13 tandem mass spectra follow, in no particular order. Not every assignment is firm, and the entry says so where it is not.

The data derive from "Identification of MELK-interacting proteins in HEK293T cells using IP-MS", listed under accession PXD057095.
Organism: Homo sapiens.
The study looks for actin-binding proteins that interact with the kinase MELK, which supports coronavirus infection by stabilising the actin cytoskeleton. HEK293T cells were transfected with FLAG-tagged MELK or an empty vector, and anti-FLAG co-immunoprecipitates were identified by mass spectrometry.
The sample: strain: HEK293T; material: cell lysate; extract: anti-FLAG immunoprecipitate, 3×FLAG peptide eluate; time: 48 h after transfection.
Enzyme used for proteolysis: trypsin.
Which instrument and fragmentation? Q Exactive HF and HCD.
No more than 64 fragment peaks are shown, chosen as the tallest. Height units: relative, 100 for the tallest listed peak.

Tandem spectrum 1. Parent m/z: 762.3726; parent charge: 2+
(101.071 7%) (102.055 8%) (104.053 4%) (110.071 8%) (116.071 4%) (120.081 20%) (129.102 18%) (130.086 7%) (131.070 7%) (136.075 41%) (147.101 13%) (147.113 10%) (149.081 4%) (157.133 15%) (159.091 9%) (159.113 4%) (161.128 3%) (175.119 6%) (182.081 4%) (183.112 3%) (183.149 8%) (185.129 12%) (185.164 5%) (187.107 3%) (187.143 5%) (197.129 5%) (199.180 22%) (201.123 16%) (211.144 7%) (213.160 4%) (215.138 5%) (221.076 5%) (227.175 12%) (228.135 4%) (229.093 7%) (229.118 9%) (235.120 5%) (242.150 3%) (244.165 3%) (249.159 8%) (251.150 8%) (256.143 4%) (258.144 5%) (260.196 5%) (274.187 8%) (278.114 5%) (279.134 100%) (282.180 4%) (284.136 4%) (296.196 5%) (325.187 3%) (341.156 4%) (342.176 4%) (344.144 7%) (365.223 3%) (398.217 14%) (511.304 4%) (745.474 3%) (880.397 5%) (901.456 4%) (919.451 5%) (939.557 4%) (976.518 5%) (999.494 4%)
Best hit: no confident match

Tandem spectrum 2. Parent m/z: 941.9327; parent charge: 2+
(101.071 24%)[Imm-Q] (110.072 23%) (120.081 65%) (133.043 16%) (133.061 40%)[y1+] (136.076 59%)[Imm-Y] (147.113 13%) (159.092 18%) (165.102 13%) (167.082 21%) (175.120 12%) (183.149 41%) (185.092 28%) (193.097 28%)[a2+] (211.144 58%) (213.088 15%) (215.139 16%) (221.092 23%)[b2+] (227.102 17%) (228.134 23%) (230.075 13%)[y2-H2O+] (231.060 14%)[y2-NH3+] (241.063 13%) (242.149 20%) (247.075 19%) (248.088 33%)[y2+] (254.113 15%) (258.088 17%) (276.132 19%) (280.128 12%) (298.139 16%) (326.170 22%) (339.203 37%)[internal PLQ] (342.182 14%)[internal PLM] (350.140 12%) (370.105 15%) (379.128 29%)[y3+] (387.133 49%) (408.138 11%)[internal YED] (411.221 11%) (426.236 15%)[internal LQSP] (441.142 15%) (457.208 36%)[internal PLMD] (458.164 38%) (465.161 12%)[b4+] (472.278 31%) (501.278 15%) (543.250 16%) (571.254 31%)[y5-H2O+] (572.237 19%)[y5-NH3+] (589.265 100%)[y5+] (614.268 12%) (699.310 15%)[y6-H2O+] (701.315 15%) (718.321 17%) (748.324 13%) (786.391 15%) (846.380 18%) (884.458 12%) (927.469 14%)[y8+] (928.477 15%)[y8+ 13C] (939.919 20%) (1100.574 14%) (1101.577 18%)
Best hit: GYEDYLQSPLQPLMDN (prob. 99%)
Mods: none
Calculated monoisotopic mass: 1881.8455 Da
Precursor mass error: +2.8 ppm
Matched intensity: 40%
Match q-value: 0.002
Peptide ends: one end was not made by the enzyme

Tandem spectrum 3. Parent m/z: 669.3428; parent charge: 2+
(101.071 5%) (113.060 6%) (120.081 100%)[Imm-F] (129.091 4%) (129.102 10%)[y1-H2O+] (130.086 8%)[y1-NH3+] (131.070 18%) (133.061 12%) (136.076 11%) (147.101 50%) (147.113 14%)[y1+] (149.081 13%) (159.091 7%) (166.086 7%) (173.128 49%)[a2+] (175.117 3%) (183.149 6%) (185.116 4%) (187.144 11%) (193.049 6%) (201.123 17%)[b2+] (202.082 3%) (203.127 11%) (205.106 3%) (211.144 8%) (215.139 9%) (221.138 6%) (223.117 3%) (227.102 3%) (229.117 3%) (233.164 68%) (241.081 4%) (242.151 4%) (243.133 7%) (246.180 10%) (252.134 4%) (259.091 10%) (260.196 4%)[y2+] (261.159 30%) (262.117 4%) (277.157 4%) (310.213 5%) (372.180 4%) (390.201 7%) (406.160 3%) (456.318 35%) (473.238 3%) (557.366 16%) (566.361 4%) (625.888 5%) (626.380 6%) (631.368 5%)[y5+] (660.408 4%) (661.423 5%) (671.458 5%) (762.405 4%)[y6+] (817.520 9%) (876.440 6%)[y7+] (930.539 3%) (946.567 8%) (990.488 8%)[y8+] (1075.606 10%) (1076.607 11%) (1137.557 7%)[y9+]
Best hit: SLFNNMEELIK (prob. 95%)
Mods: none
Calculated monoisotopic mass: 1336.6697 Da
Precursor mass error: +1.0 ppm
Matched intensity: 32%
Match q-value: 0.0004
Peptide ends: one end was not made by the enzyme

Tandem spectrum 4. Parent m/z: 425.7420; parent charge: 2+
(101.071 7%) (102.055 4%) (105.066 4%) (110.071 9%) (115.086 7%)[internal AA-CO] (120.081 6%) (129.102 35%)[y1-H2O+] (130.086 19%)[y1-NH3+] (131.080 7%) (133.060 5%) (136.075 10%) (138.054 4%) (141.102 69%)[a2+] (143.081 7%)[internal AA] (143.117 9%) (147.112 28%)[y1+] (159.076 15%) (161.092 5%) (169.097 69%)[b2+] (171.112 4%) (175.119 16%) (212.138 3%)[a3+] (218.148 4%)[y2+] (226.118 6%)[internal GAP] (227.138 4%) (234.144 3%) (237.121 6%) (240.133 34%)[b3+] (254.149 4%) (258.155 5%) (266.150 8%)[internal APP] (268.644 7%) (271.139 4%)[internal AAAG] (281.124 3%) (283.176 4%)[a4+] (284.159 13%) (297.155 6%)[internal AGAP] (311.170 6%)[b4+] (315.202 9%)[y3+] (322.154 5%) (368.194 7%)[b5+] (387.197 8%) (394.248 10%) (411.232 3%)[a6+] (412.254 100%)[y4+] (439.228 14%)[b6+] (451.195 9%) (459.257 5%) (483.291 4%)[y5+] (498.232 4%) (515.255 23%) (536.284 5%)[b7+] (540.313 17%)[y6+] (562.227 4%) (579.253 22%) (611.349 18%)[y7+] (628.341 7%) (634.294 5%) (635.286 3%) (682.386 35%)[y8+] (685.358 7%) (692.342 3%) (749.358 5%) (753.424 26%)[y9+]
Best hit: PAAAGAPPAK (prob. 99%)
Mods: none
Calculated monoisotopic mass: 849.4709 Da
Precursor mass error: -1.6 ppm
Matched intensity: 67%
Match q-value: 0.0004

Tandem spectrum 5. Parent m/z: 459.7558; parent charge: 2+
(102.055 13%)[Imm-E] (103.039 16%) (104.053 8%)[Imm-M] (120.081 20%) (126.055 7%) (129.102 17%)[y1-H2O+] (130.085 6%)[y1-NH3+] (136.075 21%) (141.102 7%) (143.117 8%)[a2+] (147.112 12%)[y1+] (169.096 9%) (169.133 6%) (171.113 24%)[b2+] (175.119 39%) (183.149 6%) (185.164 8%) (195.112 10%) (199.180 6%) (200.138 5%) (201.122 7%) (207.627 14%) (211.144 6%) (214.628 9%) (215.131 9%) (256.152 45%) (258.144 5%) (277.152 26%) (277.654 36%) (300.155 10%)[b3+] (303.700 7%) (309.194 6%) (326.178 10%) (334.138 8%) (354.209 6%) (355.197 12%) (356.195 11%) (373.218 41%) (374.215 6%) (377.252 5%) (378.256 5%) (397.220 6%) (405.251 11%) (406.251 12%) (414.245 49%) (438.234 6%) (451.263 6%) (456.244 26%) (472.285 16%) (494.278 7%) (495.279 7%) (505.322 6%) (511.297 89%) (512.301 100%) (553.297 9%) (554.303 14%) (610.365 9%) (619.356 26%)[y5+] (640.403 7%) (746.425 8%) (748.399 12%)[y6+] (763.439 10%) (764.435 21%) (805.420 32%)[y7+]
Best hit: LGEN(deam)MILK (prob. 30%); or another sequence or form (prob. 70%)

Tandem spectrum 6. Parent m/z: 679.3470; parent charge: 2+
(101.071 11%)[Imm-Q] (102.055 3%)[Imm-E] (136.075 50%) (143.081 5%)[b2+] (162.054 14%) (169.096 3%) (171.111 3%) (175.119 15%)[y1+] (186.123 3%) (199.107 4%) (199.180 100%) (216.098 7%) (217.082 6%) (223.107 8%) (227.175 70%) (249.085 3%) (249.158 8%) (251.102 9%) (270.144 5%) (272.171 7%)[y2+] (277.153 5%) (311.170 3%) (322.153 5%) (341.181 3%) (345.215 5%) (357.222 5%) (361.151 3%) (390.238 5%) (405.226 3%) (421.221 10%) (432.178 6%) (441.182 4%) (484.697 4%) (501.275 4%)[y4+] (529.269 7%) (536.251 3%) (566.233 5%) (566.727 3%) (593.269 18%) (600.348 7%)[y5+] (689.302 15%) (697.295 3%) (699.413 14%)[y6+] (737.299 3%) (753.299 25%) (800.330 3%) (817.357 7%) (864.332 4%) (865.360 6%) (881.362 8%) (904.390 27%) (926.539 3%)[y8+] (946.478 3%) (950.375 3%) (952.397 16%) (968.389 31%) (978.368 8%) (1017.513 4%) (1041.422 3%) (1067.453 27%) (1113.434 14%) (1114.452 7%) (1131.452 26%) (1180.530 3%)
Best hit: AAEC(cam)NIVVTQPR (prob. 85%); or another sequence or form (prob. 15%)
Mods: carbamidomethylation on C4
Calculated monoisotopic mass: 1356.6820 Da
Precursor mass error: -1.9 ppm
Matched intensity: 10%

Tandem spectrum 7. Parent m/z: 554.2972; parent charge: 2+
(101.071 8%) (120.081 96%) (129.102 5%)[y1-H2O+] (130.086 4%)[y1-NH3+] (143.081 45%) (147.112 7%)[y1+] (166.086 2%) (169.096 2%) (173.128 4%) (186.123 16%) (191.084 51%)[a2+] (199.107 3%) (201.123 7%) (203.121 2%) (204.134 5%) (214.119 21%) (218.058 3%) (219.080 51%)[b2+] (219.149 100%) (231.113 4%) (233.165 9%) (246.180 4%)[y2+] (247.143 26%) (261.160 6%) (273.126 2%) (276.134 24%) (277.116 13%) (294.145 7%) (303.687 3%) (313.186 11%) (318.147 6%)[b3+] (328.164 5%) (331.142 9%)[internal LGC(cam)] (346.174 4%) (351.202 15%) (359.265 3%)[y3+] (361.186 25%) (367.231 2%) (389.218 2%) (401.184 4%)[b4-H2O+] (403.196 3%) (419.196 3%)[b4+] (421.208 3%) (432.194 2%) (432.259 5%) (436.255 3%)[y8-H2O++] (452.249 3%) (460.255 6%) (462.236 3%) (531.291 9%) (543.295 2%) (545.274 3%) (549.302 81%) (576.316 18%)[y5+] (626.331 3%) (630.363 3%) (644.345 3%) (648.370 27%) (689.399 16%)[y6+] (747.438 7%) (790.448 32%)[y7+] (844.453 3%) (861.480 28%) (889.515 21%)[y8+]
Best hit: SMVTLGC(cam)LVK (prob. 99%)
Mods: carbamidomethylation on C7
Calculated monoisotopic mass: 1106.5828 Da
Precursor mass error: -2.7 ppm
Matched intensity: 26%
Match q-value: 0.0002
Peptide ends: one end was not made by the enzyme

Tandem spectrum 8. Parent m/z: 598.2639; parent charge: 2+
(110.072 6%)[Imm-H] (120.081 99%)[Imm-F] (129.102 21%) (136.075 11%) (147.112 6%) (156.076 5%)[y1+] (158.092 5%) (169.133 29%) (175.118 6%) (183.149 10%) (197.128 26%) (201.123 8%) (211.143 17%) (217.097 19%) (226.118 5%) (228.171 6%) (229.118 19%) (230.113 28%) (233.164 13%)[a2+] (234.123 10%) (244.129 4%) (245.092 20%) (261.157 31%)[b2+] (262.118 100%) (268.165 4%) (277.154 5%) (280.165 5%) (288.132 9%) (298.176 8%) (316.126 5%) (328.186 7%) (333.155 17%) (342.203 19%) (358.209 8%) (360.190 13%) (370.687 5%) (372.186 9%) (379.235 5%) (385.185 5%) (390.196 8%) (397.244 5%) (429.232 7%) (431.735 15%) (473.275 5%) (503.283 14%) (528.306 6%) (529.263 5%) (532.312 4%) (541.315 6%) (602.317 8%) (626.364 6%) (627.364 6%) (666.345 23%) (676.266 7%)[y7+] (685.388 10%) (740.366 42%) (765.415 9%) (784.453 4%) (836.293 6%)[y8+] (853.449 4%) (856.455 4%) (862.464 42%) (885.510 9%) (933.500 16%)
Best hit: LFVC(cam)GGFDGSH (prob. 55%); or another sequence or form (prob. 45%)

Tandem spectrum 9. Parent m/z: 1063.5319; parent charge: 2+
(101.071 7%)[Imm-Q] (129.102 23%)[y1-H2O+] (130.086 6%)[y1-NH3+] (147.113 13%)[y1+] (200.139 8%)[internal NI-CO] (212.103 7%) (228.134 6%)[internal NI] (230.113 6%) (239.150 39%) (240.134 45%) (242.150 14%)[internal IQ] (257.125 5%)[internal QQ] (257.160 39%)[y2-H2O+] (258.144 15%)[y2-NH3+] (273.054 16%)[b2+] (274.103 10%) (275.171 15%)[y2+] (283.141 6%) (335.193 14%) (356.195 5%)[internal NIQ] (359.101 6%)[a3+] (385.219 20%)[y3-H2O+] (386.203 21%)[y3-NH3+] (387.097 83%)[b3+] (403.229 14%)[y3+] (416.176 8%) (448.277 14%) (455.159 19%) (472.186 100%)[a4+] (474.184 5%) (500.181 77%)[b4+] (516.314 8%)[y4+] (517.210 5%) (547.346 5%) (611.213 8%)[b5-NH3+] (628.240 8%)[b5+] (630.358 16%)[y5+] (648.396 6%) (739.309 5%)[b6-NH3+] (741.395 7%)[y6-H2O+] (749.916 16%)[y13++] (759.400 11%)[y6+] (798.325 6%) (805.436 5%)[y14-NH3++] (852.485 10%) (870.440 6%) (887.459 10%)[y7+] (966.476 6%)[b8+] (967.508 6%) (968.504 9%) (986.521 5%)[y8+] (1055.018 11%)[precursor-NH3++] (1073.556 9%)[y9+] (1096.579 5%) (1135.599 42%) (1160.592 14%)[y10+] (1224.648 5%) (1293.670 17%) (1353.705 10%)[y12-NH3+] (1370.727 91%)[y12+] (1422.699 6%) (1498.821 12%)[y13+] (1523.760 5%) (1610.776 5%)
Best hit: C(pyrocam)ENIQKPLSSVQENIQQK (prob. 75%); or another sequence or form (prob. 25%)

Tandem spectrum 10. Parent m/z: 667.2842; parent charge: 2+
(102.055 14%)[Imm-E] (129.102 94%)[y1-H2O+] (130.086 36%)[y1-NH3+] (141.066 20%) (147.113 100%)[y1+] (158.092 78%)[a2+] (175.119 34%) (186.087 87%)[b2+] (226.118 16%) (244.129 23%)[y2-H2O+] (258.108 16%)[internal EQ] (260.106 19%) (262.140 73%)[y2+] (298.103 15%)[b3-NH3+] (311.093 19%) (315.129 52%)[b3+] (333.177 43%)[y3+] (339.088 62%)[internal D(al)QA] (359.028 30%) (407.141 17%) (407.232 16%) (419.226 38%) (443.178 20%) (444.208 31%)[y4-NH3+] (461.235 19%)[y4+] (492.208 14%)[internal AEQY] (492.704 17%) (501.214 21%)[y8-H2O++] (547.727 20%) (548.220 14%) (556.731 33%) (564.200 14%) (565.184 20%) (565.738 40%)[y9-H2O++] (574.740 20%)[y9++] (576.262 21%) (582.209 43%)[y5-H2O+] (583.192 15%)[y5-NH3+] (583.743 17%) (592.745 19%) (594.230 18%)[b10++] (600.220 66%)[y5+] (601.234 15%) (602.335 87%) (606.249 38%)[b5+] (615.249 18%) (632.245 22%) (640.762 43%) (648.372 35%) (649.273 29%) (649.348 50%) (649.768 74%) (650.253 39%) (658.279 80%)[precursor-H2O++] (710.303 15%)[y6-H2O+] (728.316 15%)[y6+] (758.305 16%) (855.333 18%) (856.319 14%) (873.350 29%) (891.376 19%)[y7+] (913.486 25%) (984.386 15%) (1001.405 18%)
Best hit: NAEQYKDQADK with an aluminium ion in place of three protons (+23.958 Da) (unlocalised) (prob. 90%)

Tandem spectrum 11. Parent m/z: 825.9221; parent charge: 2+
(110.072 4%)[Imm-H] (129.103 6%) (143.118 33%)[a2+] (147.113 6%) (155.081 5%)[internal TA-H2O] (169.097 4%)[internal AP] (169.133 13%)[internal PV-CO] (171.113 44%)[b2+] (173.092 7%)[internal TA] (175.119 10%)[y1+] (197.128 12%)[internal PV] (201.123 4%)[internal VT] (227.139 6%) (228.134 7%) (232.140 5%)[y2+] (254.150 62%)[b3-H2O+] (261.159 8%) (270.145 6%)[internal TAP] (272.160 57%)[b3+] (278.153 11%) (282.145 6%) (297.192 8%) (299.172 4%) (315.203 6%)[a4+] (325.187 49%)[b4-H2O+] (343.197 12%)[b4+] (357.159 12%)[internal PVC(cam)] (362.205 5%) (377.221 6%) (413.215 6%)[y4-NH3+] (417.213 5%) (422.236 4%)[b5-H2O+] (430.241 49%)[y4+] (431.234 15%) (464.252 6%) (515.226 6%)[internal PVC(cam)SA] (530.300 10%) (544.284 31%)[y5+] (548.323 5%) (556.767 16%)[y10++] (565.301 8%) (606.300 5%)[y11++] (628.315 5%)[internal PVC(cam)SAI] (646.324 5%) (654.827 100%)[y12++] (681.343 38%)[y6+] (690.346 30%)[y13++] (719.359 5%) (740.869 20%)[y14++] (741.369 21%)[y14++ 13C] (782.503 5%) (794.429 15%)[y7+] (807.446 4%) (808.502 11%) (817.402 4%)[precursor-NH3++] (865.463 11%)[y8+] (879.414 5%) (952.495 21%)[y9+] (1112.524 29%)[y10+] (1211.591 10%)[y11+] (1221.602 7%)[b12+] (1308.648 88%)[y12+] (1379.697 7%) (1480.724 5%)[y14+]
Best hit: AVTAPVC(cam)SAIHNPTGR (prob. 99%)
Mods: carbamidomethylation on C7
Calculated monoisotopic mass: 1649.8308 Da
Precursor mass error: -0.7 ppm
Matched intensity: 84%
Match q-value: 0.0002
Peptide ends: one end was not made by the enzyme

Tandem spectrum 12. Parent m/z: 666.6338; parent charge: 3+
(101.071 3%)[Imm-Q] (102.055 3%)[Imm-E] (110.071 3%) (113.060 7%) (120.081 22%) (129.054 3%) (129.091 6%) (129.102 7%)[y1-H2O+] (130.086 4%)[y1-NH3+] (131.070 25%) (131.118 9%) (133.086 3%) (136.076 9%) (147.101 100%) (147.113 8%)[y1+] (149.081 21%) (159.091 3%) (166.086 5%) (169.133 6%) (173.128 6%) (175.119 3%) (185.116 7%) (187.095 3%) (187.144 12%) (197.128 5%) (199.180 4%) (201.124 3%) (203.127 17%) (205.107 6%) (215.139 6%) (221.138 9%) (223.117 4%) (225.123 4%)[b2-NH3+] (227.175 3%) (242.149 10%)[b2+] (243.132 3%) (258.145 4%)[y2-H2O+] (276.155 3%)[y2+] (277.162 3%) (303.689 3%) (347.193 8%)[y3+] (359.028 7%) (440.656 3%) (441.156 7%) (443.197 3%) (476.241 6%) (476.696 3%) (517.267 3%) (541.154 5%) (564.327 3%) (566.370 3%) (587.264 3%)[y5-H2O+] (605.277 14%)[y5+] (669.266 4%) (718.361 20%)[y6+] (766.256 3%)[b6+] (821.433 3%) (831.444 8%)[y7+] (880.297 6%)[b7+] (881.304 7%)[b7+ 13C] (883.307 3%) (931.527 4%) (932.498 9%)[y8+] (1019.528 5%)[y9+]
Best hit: LQNELDNVSTLLEEAEK + an iron(III) ion in place of three protons (+52.911 Da) (site open) (prob. 90%)

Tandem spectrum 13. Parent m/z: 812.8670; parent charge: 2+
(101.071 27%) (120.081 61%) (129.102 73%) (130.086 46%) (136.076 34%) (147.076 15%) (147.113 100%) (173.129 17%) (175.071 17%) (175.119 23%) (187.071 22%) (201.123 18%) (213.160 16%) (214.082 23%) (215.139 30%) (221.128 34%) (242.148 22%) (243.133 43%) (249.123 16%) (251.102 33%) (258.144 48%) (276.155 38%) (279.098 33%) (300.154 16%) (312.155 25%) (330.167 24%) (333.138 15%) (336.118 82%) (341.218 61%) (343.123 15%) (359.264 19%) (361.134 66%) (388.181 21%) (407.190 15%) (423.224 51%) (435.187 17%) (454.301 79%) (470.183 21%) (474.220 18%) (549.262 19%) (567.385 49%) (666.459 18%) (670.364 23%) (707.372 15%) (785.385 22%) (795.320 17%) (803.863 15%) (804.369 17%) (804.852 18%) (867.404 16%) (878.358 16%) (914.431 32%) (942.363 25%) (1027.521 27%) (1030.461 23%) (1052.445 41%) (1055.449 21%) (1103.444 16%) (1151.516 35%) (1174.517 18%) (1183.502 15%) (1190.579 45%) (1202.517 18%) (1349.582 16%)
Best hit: unassigned